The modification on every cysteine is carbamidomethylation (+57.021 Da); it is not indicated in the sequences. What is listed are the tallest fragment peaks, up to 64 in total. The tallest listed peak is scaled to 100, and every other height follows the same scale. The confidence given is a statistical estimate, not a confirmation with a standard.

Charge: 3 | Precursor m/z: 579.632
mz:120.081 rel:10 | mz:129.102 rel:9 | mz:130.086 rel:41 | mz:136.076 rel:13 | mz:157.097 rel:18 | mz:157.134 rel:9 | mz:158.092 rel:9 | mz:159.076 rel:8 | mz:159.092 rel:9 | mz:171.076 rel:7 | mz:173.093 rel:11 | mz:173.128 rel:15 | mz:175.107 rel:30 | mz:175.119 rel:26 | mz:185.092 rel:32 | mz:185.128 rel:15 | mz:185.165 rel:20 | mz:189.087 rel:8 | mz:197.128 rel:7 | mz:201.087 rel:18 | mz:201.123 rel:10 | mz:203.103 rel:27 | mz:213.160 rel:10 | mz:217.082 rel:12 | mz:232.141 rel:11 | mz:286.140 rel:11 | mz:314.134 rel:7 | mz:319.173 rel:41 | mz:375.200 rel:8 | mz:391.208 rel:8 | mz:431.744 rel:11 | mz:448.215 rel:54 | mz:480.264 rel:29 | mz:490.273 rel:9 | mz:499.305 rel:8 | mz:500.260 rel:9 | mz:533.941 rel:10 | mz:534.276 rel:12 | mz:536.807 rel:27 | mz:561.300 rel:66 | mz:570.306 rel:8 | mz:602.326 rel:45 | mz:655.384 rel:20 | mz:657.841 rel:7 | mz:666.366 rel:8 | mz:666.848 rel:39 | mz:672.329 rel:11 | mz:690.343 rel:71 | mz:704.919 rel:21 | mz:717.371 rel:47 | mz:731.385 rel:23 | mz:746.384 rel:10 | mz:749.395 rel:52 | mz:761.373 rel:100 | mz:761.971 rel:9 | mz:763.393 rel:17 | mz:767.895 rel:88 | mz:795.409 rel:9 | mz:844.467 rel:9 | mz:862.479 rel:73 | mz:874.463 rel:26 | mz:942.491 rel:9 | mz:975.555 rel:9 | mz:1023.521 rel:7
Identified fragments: y1 (175.119), y10 2+ (480.264), y11 2+ (536.807), y12 2+ (602.326), y13 2+ (666.848), y14 2+ (717.371), y15 2+ (767.895), b2 (203.103), y1-NH3 (158.092), y6-NH3 (570.306), y10-NH3 (942.491), y13-H2O 2+ (657.841), b2-H2O (185.092), b3-H2O (286.140), a2 (175.107)
Candidates:
* TTTTEMLGAMLAAGGRR (highly likely, 90%)
PTMs: none
Explained intensity: 31%
Protein: UDP-N-acetylmuramoylalanine--D-glutamate ligase (murD, Q0RNP3)
Position in protein: 130-146
Organism: Frankia alni
Precursor neutral mass: 1735.874 Da
Apparently also in the isolation window: GPHVVTSALLAELESGR/3 at m/z 579.32, with y2 (232.141), y3 (319.173), b4 (391.208), y4 (448.215), y5 (561.300), y6 (690.343), b8 (749.395), b9 (862.479), y8 (874.463)

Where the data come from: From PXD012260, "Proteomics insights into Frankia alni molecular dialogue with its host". Source organism: Frankia alni ACN14a. Conditions of this sample: strain: ACN14a. The digesting enzyme was trypsin. Acquired on Q Exactive.